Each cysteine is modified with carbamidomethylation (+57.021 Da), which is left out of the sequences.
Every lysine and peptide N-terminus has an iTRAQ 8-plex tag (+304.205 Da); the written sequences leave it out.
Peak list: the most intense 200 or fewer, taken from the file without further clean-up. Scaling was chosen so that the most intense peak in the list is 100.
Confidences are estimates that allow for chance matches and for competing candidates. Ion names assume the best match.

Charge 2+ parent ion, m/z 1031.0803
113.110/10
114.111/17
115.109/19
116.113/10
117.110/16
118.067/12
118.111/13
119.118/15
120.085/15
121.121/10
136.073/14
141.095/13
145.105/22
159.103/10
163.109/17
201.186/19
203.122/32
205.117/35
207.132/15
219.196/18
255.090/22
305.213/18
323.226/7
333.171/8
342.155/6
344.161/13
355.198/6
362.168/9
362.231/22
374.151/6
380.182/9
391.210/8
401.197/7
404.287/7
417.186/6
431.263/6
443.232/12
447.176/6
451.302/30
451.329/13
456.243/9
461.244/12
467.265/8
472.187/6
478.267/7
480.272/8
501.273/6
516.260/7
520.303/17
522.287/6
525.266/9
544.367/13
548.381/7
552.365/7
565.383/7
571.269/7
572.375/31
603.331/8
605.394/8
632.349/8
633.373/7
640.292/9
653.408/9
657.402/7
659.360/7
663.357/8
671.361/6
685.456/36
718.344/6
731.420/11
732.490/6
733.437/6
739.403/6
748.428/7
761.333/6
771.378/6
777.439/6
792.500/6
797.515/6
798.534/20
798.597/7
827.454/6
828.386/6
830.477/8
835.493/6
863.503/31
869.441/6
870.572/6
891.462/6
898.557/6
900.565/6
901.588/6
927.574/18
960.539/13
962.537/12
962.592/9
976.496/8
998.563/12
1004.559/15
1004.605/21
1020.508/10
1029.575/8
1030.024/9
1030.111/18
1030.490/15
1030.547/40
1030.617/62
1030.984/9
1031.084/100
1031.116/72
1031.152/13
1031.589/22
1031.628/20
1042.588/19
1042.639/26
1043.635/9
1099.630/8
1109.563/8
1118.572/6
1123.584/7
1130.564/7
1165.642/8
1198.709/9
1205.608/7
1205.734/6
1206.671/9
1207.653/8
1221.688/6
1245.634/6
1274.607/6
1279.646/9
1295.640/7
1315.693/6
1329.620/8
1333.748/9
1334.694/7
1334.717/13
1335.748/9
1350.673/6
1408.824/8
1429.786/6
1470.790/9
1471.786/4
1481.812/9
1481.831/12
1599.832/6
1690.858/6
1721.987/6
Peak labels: y1 451.329 | y2 552.365 | y3 653.408 | y7 1099.630 | y8 1198.709 | b2 520.303 | b3 633.373 | b5 863.503 | b6 962.537 | b10 1408.824 | a3 605.394 | a5 835.493 | precursor^2 1031.084 | cleaved tag 305.213 | reporter ion 113.110 | reporter ion 114.111 | reporter ion 115.109 | reporter ion 116.113 | reporter ion 117.110 | reporter ion 118.111 | reporter ion 119.118 | reporter ion 121.121 | precursor^2 13C 1031.589
First choice: TNLVMVFGEITTK (90%)
Modified residues: only the fixed ones; Formula: C79[13C]14H157N21[15N]2O26S; Calculated monoisotopic mass: 2060.1801 Da; Mass error: -16.5 ppm; Share of listed intensity explained: 21%; Bonds covered: 7 of 12; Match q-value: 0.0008

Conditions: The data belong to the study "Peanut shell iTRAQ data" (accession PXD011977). The biological source of the sample is Arachis hypogaea. Proteomic identification and quantitation of peanut shells under different treatment conditions. Samples were iTRAQ-labelled, pooled into two multiplexed sets, and each set was separated into high-pH reversed-phase fractions analysed by LC-MS/MS. The sample: run type: fraction series; material: shell; extract: high-pH reversed-phase peptide fraction; itraq channels: mixed treatment conditions. Proteins were digested with trypsin. Spectrometer: TripleTOF 5600.